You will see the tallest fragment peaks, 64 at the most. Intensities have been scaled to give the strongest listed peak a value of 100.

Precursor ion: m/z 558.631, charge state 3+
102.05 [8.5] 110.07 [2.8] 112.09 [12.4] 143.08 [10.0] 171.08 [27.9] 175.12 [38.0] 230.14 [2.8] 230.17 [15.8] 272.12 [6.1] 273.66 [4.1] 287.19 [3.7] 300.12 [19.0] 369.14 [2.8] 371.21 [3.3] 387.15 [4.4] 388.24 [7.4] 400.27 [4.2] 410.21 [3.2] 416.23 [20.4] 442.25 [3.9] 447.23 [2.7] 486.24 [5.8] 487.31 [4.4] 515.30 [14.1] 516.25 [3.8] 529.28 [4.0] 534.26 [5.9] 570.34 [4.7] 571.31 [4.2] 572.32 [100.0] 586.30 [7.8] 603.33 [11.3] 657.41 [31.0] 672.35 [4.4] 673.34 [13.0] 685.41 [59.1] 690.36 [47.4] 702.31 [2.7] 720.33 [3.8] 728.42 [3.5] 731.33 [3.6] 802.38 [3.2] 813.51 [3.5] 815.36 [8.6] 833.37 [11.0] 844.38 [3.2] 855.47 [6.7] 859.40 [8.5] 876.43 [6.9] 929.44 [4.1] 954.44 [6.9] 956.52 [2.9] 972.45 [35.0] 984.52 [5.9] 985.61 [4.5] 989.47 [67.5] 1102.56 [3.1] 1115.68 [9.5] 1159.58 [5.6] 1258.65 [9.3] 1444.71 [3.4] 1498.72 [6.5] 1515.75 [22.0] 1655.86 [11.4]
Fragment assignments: 102.05 -> immonium E; 112.09 -> immonium R-NH3; 143.08 -> int. P[Oxidation]G-CO; 171.08 -> int. P[Oxidation]G; 175.12 -> y1; 230.14 -> y4^2; 230.17 -> cleaved tag; 273.66 -> y5^2; 287.19 -> b1; 300.12 -> int. P[Oxidation]GE; 371.21 -> y3-NH3; 387.15 -> int. P[Oxidation]GES; 388.24 -> y3; 410.21 -> y8^2; 416.23 -> b2; 442.25 -> y4-NH3; 486.24 -> y10-H2O^2; 487.31 -> a3; 515.30 -> b3; 529.28 -> y5-NH3; 572.32 -> b4; 586.30 -> y6-NH3; 603.33 -> y6; 657.41 -> a5; 672.35 -> y7-H2O; 673.34 -> y7-NH3; 685.41 -> b5; 690.36 -> y7; 802.38 -> y8-NH3; 855.47 -> b7; 859.40 -> y9-NH3; 876.43 -> y9; 956.52 -> a8; 972.45 -> y10-NH3; 984.52 -> b8; 989.47 -> y10; 1102.56 -> y11; 1159.58 -> y12; 1258.65 -> y13
Peptide: [TMT6plex]-GEVGLP[Oxidation]GESGSAGRR (strong, 90%)
Mods: a TMT 6/10/11-plex tag on the N-terminus and oxidation on P6
Formula: C65[13C]4H117N22[15N]O25
Share of listed intensity explained: 82%
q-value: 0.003
Protein: Uncharacterized protein (NEMVEDRAFT_v1g204742, A7S046)
Protein positions: 177-191
Species: Nematostella vectensis
Order not fixed by the main ion series: G13-R14

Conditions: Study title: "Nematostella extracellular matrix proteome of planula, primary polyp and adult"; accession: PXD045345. The biological material was derived from Nematostella vectensis. Sample details: material: decellularized mesoglea (extracellular matrix). The sample was digested using trypsin. Acquired on Q Exactive.